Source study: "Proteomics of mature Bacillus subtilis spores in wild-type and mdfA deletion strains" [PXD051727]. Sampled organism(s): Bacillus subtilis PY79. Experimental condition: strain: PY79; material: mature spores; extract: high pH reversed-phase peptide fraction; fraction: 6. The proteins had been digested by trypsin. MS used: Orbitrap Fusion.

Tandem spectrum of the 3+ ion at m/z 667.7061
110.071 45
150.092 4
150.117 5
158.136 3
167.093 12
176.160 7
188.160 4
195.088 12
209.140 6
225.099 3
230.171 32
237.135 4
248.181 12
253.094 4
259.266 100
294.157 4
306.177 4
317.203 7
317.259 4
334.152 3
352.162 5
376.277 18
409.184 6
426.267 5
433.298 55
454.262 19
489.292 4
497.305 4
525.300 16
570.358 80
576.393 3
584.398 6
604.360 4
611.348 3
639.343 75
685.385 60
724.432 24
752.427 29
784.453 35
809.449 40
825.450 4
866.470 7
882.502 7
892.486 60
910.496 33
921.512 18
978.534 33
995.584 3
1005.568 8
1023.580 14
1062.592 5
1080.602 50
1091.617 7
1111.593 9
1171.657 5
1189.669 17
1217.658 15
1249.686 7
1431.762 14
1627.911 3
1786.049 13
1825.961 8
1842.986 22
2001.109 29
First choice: [TMT6plex]-SHANIGTIGHVDHGK[TMT6plex] (confidence 99%)
Mass error: +0.4 ppm
Share of listed intensity explained: 80%
Bonds covered: 14 of 14
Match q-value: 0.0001
Protein match: Elongation factor Tu (tuf, P33166)
Organism: Bacillus subtilis
Measured neutral mass: 2000.096 Da
Ion assignments:
  110.071 immonium H
  167.093 internal-GH-CO
  195.088 internal-GH
  209.140 internal-HV-CO
  225.099 internal-DH-CO
  230.171 tag ion
  237.135 internal-HV
  253.094 internal-DH
  294.157 internal-GHV
  317.203 b1
  352.162 internal-HVD
  376.277 y1
  409.184 internal-GHVD
  426.267 a2
  433.298 y2
  454.262 b2
  497.305 a3
  525.300 b3
  570.358 y3
  611.348 a4
  639.343 b4
  685.385 y4
  724.432 a5
  752.427 b5
  784.453 y5
  809.449 b6
  882.502 a7
  892.486 b7-H2O
  910.496 b7
  921.512 y6
  978.534 y7
  995.584 a8
  1005.568 b8-H2O
  1023.580 b8
  1062.592 b9-H2O
  1080.602 b9
  1091.617 y8
  1189.669 a10
  1217.658 b10
  1249.686 y10
  1431.762 b12
  2001.109 precursor